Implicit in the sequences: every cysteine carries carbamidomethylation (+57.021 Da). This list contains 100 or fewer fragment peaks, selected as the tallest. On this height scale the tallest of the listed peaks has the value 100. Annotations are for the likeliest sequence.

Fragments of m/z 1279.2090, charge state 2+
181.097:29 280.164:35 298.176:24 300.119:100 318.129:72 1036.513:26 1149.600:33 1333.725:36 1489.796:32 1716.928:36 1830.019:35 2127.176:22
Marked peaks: 1036.513 [y_10]; 1149.600 [y_11]; 1333.725 [y_13]; 1489.796 [y_15]; 1716.928 [y_18]; 1830.019 [y_19]; 2127.176 [y_22]; 318.129 [b_3]; 300.119 [b_3-H2O]
Best hit: STEIPTVLGGLGVAILSTSSGLLTDR 85%
Modified residues: none
Molecular formula: C111H193N29O39
Mass error: +0.9 ppm
Explained intensity: 82%
Backbone bonds with an ion: 8 of 25
Observed mass: 2556.403 Da
Residues whose order the peaks leave open: S1-E3, P5-V7, G9-L11, G12-V13, A14-I15, S17-R26

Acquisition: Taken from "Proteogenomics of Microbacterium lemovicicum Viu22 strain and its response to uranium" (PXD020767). Sample source (organism): Microbacterium sp. LEw-1055. The sample: strain: Viu22. Digestion of the proteins employed trypsin. Tandem mass spectra were obtained on Q Exactive HF.